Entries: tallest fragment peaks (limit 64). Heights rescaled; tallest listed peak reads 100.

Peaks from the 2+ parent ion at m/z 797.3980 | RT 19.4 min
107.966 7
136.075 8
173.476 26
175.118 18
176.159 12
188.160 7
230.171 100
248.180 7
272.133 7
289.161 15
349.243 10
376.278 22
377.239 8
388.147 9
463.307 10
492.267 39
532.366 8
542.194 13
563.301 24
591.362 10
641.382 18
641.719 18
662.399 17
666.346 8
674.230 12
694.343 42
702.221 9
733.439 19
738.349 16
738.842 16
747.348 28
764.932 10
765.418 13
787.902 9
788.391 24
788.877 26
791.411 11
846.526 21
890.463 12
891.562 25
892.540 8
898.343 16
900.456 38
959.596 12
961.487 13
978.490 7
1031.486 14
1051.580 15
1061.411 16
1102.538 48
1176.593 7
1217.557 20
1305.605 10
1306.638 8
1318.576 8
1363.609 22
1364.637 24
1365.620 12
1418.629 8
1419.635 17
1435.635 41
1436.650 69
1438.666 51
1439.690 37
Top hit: (tmt)-FDAMPVAQSENR (almost certain, 99%)
Elemental formula: C65[13C]4H109N18[15N]O22S
Calculated mass: 1592.7820 Da
Precursor mass error: -0.3 ppm
Explained intensity: 38%
Backbone bonds with an ion: 9 of 11
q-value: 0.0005
Protein: 26S proteasome non-ATPase regulatory subunit 2 homolog (CHLRE_16g676197v5, A0A2K3CVU3)
Position in protein: 96-107
Measured neutral mass: 1592.781 Da
Interpreted peaks:
107.966 7 ?
136.075 8 ?
173.476 26 ?
175.118 18 y1
176.159 12 ?
188.160 7 ?
230.171 100 intact tag
248.180 7 ?
272.133 7 y2-NH3
289.161 15 y2
349.243 10 a1
376.278 22 ?
377.239 8 b1
388.147 9 ?
463.307 10 ?
492.267 39 b2
532.366 8 ?
542.194 13 ?
563.301 24 b3
591.362 10 ?
641.382 18 ?
641.719 18 ?
662.399 17 ?
666.346 8 a4
674.230 12 ?
694.343 42 b4
702.221 9 ?
733.439 19 ?
738.349 16 ?
738.842 16 ?
747.348 28 ?
764.932 10 ?
765.418 13 ?
787.902 9 ?
788.391 24 parent-H2O²⁺
788.877 26 parent-NH3²⁺
791.411 11 ?
846.526 21 ?
890.463 12 b6
891.562 25 ?
892.540 8 ?
898.343 16 ?
900.456 38 y8
959.596 12 ?
961.487 13 b7
978.490 7 ?
1031.486 14 y9
1051.580 15 ?
1061.411 16 ?
1102.538 48 y10
1176.593 7 b9
1217.557 20 y11
1305.605 10 ?
1306.638 8 ?
1318.576 8 ?
1363.609 22 ?
1364.637 24 ?
1365.620 12 ?
1418.629 8 ?
1419.635 17 ?
1435.635 41 ?
1436.650 69 ?
1438.666 51 ?
1439.690 37 ?

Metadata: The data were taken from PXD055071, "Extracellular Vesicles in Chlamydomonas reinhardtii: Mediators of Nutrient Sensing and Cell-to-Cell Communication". The specimen is from Chlamydomonas reinhardtii. Sample details: material: extracellular vesicles from culture medium. The digest was prepared with trypsin. How were the spectra acquired? On Orbitrap Fusion, using HCD.